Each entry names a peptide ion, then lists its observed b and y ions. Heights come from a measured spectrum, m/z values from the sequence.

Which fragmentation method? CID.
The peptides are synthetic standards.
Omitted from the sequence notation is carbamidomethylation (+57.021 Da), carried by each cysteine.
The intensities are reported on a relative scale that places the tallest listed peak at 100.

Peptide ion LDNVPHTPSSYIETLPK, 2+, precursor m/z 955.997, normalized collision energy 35
343.161	6	b3
357.250	3	y3
442.230	7	b4
458.297	6	y4
539.282	2	b5
587.340	3	y5
662.830	2	b12²⁺
676.341	7	b6
686.859	5	y12²⁺
700.424	2	y6
735.385	100	y13²⁺
777.389	33	b7
784.920	8	y14²⁺
834.417	3	b15²⁺
841.941	44	y15²⁺
863.487	2	y7
874.442	1	b8
882.944	1	b16²⁺
899.455	2	y16²⁺
1037.551	2	y9
1134.604	86	y10
1211.569	3	b11
1235.652	26	y11
1324.653	5	b12
1372.711	9	y12
1453.696	9	b13
1469.763	80	y13
1554.743	3	b14
1667.828	28	b15

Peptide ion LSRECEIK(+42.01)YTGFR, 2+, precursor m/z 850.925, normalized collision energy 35
322.187	6	y2
357.224	11	b3
379.209	12	y3
388.174	1	b6²⁺
444.716	1	b7²⁺
463.758	3	y7²⁺
480.257	23	y4
486.267	13	b4
528.280	1	y8²⁺
529.769	2	b8²⁺
608.295	4	y9²⁺
611.300	2	b9²⁺
643.320	53	y5
646.298	7	b5
661.824	3	b10²⁺
672.816	1	y10²⁺
690.335	3	b11²⁺
750.867	26	y11²⁺
763.869	2	b12²⁺
775.340	70	b6
794.383	23	y12²⁺
813.425	72	y6
888.424	25	b7
926.509	100	y7
1055.552	27	y8
1058.530	53	b8
1215.583	56	y9
1221.593	36	b9
1322.641	20	b10
1344.625	47	y10
1379.662	15	b11
1526.731	37	b12

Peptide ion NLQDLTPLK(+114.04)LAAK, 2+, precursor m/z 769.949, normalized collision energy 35
228.134	2	b2
289.187	4	y3
356.193	8	b3
402.271	10	y4
427.777	5	y7²⁺
471.220	13	b4
478.300	5	y8²⁺
534.842	1	y9²⁺
584.304	11	b5
592.356	1	y10²⁺
625.859	3	b10²⁺
644.409	6	y5
656.385	21	y11²⁺
661.377	4	b11²⁺
685.352	24	b6
696.896	2	b12²⁺
712.927	24	y12²⁺
757.493	4	y6
854.546	100	y7
895.488	2	b8
955.594	71	y8
1068.678	16	y9
1137.626	7	b9
1183.704	28	y10
1250.710	4	b10
1311.763	11	y11
1321.747	6	b11
1392.785	6	b12